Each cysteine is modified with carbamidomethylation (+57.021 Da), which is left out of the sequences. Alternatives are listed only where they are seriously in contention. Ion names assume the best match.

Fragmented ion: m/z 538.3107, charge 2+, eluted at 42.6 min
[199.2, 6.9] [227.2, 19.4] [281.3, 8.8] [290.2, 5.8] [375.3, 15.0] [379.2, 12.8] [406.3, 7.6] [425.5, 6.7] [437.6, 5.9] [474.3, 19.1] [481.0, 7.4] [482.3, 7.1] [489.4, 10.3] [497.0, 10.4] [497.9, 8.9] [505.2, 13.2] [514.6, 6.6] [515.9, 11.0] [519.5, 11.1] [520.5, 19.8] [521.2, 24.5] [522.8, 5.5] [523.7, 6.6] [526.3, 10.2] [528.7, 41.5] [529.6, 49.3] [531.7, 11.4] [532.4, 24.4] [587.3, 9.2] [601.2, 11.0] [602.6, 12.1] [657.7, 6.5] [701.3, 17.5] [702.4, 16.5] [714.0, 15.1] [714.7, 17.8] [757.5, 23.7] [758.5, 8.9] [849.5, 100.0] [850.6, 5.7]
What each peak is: 375.3 y3 +NNK | 474.3 y4 +V | 587.3 y5 +I | 702.4 y6 +D | 849.5 y7 +F | 425.5 y7^2+ | 227.2 b2 +IL | 489.4 b4 +FD | 701.3 b6 +IV | 199.2 a2 | 529.6 precursor-18^2+ | 850.6 y7 13C
Proposed sequence: ILFDIVNNK - near certain
Calculated mass: 1074.6073 Da
Error: -0.5 ppm
Share of listed intensity explained: 44%
Bonds covered: 5 of 8

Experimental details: Recorded for this sample: organism: Glycine max. Proteins were cut into peptides with trypsin. Instrument | LTQ Orbitrap. Fragments were measured at unit resolution, so match them within 0.5 m/z.